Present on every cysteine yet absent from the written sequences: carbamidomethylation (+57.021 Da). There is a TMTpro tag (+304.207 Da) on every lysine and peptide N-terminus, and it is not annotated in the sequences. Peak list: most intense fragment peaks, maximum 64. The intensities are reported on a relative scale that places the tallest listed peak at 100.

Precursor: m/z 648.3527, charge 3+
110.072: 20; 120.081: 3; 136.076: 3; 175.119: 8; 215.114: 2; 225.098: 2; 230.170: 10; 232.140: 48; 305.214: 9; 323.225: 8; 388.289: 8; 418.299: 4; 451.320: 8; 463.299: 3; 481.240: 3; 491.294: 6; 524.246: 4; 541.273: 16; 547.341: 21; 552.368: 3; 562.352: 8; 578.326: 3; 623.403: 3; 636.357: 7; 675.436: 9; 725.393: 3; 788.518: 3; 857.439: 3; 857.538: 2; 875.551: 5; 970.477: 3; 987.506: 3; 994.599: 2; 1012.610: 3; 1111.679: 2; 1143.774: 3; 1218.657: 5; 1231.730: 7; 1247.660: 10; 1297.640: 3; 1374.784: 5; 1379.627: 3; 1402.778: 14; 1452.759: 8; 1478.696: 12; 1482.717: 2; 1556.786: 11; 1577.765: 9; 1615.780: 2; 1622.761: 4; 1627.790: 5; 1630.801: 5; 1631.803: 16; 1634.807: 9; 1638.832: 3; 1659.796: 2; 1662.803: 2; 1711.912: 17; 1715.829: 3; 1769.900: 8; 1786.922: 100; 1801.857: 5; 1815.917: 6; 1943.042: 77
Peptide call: WSFMNKPPDGR (99%)
Modified residues: only the fixed ones | Formula: C76[13C]14H137N19[15N]4O22S | Cleavages seen: 7 of 10 | Protein match: NADH dehydrogenase [ubiquinone] flavoprotein 1, mitochondrial (NDUFV1, A0A9F2WE51) | Protein positions: 102-112 | Taxon: Python bivittatus | Neutral mass: 1942.036 Da | Order not shown by the fragments: M4-N5, P7-D9
Identified fragments: p = 1943.042 | y(2) = 232.140 | b(9) = 1711.912 | y(5) = 541.273 | b(6) = 1402.778 | intact tag = 305.214 | y(10) = 1452.759 | y(1) = 175.119 | b(1) = 491.294 | a(6) = 1374.784 | y(8) = 1218.657 | y(5)-NH3 = 524.246 | imm F = 120.081 | b(5) = 970.477 | a(1) = 463.299 | b(3) = 725.393 | b(2) = 578.326 | y(2)-NH3 = 215.114

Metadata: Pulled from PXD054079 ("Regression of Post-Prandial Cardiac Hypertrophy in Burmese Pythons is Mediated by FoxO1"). Sampled organism(s): Python bivittatus. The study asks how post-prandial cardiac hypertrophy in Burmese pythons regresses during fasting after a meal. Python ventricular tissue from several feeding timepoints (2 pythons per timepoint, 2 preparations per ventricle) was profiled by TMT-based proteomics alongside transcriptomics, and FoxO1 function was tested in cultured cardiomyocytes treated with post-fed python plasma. Sample details: material: heart ventricle tissue; mixed: pooled feeding timepoints (TMT multiplex). Digestion enzyme: trypsin. Instrument: Q Exactive HF-X. Fragment m/z values are singly charged equivalents where a charge could be assigned, and as recorded otherwise.